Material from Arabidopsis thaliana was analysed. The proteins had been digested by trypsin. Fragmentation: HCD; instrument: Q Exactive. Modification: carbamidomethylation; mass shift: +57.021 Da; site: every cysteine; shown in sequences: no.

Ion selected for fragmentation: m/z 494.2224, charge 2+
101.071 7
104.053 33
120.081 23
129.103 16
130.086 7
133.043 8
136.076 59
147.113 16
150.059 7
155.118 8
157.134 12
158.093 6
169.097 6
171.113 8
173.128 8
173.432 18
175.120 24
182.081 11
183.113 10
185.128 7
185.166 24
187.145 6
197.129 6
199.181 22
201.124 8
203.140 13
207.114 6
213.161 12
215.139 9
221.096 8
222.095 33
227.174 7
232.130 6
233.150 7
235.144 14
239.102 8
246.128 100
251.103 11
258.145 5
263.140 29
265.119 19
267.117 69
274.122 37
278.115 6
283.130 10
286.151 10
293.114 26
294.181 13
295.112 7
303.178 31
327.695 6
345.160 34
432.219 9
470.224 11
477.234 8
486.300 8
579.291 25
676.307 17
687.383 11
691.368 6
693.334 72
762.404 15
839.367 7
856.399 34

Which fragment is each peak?
693.334,y5
267.117,a2
136.076,Y immonium
856.399,y6
104.053,M immonium
303.178,y2
579.291,y4
175.120,y1
120.081,F immonium
676.307,y5-NH3
286.151,y2-NH3
432.219,y3
101.071,Q immonium
839.367,y6-NH3
295.112,b2
158.093,y1-NH3

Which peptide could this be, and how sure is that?
MYNFEQR [99%]

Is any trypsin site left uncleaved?
None.

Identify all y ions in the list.
y1, y2, y3, y4, y5 and y6.

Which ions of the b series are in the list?
b2.

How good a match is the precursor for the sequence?
A theoretical m/z of 494.2213 puts the error at +2.3 ppm.